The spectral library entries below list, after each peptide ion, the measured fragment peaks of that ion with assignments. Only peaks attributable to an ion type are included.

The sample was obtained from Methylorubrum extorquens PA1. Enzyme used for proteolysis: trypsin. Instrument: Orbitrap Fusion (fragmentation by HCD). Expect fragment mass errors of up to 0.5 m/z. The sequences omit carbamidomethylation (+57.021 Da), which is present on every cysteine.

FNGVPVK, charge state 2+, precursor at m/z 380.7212
129.10 34 y1-H2O
147.12 36 y1
245.04 10 b2-NH3
246.16 20 y2
262.18 9 b2
301.13 5 b3-H2O
319.09 10 b3
325.25 5 y3-H2O
343.25 100 y3
418.30 11 b4
499.35 17 y5
500.29 6 y5 M+1
596.33 19 b6-H2O or y6-NH3
613.42 16 y6
614.39 7 b6
Match probability: 0.99